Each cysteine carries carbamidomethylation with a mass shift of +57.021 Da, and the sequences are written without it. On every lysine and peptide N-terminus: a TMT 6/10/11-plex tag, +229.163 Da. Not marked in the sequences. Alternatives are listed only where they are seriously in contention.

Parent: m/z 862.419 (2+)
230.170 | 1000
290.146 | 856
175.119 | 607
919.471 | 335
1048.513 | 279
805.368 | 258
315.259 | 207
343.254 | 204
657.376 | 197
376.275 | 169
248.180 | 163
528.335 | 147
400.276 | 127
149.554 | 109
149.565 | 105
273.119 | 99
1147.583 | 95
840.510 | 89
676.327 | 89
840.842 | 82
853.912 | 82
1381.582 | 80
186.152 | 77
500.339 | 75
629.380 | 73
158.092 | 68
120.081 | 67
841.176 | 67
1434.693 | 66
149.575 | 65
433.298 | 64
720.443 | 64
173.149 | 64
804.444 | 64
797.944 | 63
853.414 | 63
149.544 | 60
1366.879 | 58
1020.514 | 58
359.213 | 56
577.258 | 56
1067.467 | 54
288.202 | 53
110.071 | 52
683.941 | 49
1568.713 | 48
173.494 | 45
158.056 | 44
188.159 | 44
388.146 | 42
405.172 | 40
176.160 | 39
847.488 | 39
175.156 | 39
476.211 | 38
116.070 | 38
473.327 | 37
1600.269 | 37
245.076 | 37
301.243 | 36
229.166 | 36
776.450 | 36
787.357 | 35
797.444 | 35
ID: LGQEFDEVTADDR (0.99)
PTMs: only the fixed ones
Chemical formula: C70[13C]4H115N18[15N]O28
Calculated monoisotopic mass: 1722.8263 Da
Bond coverage: 12 of 12
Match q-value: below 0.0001
Observed mass: 1722.823 Da
Fragment matches: {"Imm-F": 120.081, "y1-NH3": 158.092, "y1": 175.119, "tag ion": 230.170, "internal DE": 245.076, "y2-NH3": 273.119, "y2": 290.146, "a1": 315.259, "b1": 343.254, "y3-NH3": 388.146, "b2": 400.276, "y3": 405.172, "y4": 476.211, "a3": 500.339, "b3": 528.335, "y5": 577.258, "a4": 629.380, "b4": 657.376, "y6": 676.327, "a5": 776.450, "y7-H2O": 787.357, "b5": 804.444, "y7": 805.368, "precursor-H2O++": 853.414, "precursor-NH3++": 853.912, "b6": 919.471, "a7": 1020.514, "b7": 1048.513, "y9": 1067.467, "b8": 1147.583, "y12": 1381.582, "b11": 1434.693}

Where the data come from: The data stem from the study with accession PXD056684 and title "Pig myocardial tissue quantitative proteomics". The sample was taken from Sus scrofa domesticus. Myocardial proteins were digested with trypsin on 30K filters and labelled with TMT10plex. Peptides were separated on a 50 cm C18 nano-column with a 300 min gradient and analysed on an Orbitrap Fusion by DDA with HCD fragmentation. Enzyme used for proteolysis: trypsin. Mass spectrometer Orbitrap Fusion, fragmentation HCD.